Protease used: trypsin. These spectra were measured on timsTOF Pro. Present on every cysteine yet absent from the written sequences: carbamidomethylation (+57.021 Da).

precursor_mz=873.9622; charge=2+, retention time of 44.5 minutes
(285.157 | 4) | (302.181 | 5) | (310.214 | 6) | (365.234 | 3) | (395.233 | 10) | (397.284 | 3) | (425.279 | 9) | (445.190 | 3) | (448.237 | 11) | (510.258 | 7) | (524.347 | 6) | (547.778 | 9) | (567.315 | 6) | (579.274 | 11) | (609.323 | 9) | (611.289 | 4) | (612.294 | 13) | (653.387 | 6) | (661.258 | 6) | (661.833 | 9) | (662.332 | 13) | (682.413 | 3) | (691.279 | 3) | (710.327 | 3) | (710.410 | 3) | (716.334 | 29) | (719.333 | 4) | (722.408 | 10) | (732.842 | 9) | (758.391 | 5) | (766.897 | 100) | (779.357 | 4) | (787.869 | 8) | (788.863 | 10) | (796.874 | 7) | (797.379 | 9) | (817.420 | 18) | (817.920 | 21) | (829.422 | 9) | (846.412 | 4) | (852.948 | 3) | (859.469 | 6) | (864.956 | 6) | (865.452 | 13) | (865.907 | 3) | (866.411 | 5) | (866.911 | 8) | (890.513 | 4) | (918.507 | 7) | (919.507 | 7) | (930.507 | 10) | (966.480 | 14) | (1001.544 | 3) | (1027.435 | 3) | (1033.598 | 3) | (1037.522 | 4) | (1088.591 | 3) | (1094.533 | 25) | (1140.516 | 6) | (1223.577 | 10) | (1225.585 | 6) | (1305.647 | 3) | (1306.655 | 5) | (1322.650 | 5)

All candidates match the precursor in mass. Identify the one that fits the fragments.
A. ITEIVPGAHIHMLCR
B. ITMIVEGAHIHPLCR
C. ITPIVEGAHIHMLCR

(C)
Count the b and y ions that match: 13 for A, 3 for B and 19 for C.

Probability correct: 99%
Annotated peaks: 448.237 is y3+, 579.274 is y4+, 716.334 is y5+, 829.422 is y6+, 966.480 is y7+, 1037.522 is y8+, 1094.533 is y9+, 547.778 is y9++, 1223.577 is y10+, 612.294 is y10++, 1322.650 is y11+, 661.833 is y11++, 766.897 is y13++, 817.420 is y14++, 425.279 is b4+, 524.347 is b5+, 653.387 is b6+, 710.410 is b7+, 918.507 is b9+, 758.391 is y13-NH3++, 397.284 is a4+, 682.413 is a7+, 890.513 is a9+, 864.956 is precursor-H2O++, 865.452 is precursor-NH3++, 310.214 is PIV internal, 567.315 is PIVEGA internal, 662.332 is y11++ isotope, 817.920 is y14++ isotope, 919.507 is b9+ isotope